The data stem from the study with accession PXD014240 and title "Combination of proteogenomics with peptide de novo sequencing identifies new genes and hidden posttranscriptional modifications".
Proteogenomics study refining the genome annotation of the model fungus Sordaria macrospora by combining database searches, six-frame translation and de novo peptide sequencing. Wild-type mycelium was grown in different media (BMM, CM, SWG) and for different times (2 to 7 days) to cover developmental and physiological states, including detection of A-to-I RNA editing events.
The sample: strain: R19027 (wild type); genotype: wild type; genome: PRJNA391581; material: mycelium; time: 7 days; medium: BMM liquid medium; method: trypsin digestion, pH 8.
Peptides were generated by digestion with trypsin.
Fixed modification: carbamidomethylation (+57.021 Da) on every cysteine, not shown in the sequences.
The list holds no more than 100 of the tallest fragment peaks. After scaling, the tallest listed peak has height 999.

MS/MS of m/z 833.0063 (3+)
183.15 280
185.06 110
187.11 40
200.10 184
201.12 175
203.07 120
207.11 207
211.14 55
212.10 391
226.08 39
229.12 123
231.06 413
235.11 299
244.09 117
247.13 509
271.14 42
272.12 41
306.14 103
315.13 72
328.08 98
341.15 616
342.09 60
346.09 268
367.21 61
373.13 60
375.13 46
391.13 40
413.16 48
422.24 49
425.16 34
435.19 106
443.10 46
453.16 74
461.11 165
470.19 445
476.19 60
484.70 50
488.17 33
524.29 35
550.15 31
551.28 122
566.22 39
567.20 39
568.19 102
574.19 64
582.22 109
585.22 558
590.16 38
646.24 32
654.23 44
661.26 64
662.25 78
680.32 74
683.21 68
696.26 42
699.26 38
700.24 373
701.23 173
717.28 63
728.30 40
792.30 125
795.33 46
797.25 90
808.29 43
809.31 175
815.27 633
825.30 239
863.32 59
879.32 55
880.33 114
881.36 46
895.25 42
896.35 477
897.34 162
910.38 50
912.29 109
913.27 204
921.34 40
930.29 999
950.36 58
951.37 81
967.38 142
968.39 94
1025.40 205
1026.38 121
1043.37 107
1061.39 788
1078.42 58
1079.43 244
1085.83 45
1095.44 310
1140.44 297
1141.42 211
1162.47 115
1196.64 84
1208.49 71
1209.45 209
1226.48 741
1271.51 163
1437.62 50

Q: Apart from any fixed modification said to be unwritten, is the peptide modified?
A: Yes, oxidation on M5.

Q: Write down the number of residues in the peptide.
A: Its length is 22 residues.

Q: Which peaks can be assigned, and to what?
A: y2 +DL (247.13), y9 (1061.39), y11 +PL (1271.51), b2 +YA (235.11), b3 +A (306.14), b4 +E (435.19), b5 +M[Oxidation] (582.22), b6 +N (696.26), b7 +E (825.30), b8 +A (896.35), b9 +A (967.38), b10 +Q (1095.44), b11 +M (1226.48), y2-H2O (229.12), y9-H2O (1043.37), b7-NH3 (808.29), b8-NH3 (879.32), b9-NH3 (950.36), b10-NH3 (1078.42), b11-H2O (1208.49), b11-NH3 (1209.45), a2 (207.11), AAQ internal (271.14), AAE internal (272.12), NEA internal (315.13), PNE internal (341.15), DDD internal (346.09), NEE internal (373.13), EM[Oxidation]N internal (391.13), PLPN internal (422.24), DDDD internal (461.11), PNEE internal (470.19), PLPNE internal (551.28), PNEED internal (585.22), PLPNEE internal (680.32), PNEEDD internal (700.24)

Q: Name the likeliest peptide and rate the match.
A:
1) YAAEM[Oxidation]NEAAQMPLPNEEDDDDL: very strong, 99%

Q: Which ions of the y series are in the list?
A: y2, y9 and y11.

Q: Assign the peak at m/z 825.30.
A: The peak at m/z 825.30 is the ion b7, which here means the first 7 residues (YAAEMNE), charge 1+.